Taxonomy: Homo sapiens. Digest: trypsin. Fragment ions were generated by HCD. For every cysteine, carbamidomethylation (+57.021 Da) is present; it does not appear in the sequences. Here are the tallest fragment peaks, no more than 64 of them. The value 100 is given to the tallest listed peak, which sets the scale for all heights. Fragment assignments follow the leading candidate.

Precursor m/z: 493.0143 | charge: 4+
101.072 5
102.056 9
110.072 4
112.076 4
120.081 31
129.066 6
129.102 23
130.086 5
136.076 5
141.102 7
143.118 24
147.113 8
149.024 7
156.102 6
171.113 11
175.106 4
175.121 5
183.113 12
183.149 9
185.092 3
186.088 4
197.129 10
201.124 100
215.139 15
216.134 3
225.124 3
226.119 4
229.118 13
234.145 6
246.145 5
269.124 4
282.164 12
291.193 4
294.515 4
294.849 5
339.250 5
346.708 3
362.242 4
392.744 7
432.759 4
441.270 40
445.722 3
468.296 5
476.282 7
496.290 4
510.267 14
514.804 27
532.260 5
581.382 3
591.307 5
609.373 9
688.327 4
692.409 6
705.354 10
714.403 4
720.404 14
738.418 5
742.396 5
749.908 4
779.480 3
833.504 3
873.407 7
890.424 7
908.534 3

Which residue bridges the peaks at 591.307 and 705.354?
The difference is 114.047, which corresponds to asparagine (N), residue mass 114.043.

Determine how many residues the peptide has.
Residue count: 17.

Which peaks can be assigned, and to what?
{"y1": 147.11, "y2": 234.15, "y3": 362.24, "y4": 476.28, "y5": 591.31, "y6": 705.35, "y8": 890.42, "y8^2": 445.72, "y13^2": 749.91, "b2": 229.12, "y1-H2O": 129.10, "y1-NH3": 130.09, "y2-H2O": 216.13, "y6-NH3": 688.33, "y8-NH3": 873.41, "a2": 201.12, "internal-IERP": 496.29, "immonium Q": 101.07, "immonium E": 102.06}

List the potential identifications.
DLEIERPILGQNDNKSK (near certain, 99%)

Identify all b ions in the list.
b2.